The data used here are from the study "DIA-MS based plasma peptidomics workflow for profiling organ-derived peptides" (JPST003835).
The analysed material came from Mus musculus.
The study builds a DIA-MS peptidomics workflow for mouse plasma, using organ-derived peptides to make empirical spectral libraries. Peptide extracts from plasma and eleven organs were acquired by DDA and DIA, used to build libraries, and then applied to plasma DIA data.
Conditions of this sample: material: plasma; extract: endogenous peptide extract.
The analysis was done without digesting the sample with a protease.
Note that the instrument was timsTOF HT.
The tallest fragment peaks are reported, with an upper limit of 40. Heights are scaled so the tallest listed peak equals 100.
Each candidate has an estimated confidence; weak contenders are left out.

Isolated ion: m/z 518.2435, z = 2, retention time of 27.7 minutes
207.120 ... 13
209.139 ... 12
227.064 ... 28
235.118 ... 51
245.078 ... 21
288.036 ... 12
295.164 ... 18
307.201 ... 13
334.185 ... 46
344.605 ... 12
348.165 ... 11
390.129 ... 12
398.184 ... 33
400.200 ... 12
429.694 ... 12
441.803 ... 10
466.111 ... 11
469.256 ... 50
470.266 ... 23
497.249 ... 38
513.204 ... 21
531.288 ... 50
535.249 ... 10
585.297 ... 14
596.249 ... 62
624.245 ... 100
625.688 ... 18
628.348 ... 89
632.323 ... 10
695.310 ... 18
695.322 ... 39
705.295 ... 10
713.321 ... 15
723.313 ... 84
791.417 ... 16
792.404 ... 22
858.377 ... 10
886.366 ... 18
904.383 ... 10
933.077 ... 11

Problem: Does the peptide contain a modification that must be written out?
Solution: Nope.

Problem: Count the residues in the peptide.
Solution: 8 residues in total.

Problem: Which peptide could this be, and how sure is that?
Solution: EDYPHVYL
Confidence: firm
Alternative assignments: n/a

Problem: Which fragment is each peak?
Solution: 295.16 = y2 +YL, 531.29 = y4 +HV, 628.35 = y5 +P, 791.42 = y6 +Y, 245.08 = b2 +ED, 904.38 = b7, 227.06 = b2-H2O, 390.13 = b3-H2O, 624.25 = b5-H2O, 723.31 = b6-H2O, 886.37 = b7-H2O, 235.12 = internal PH, 334.19 = internal PHV, 398.18 = internal YPH, 400.20 = internal HVY, 497.25 = internal YPHV

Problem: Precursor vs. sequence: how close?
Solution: The computed m/z is 518.2427; the error is therefore +1.5 ppm.

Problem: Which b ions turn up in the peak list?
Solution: b2 and b7.

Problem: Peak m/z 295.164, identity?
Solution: The signal at m/z 295.164 corresponds to y2, namely the last 2 residues (YL), charge 1+.